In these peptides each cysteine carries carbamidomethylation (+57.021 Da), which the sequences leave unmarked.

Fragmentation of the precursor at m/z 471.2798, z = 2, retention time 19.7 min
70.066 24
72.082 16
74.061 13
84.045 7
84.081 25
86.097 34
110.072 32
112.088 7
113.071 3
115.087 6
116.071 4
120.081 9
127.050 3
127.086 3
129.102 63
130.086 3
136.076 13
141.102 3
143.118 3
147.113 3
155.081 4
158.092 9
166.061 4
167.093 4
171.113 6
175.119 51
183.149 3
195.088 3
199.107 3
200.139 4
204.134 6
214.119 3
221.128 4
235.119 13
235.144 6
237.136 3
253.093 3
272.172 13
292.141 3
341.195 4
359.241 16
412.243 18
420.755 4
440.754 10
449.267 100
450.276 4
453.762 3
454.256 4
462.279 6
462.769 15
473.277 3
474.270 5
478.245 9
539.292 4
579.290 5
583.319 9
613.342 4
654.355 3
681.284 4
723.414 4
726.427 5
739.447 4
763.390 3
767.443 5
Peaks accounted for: 175.119 y1 +R, 359.241 y3 +AI, 474.270 y4 +D, 420.755 y7++ +PLR, 199.107 b2 +TP, 583.319 b5 +LRD, 654.355 b6 +A, 767.443 b7 +I, 158.092 y1-NH3, 613.342 y5-NH3, 726.427 y6-NH3, 412.243 y7-NH3++, 74.061 a1, 171.113 a2, 739.447 a7, 462.279 precursor-H2O++, 462.769 precursor-NH3++, 70.066 Imm-P, 86.097 Imm-L/I, 112.088 Imm-R-NH3
Peptide call: TPLRDAIR
ID confidence: almost certain
Modified residues: none
Formula: C40H72N14O12
Matched intensity: 36%
Backbone bonds with an ion: 6 of 7
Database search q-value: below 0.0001
Protein: Quinone oxidoreductase (FRAAL1956, Q0RPC7)
Observed mass: 940.545 Da
Residues the ladder does not order: L3-R4

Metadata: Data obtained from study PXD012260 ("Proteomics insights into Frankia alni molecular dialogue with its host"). This one is from Frankia alni ACN14a. Sample details: strain: ACN14a. Digestion protease: trypsin. Mass spectrometer used: Q Exactive.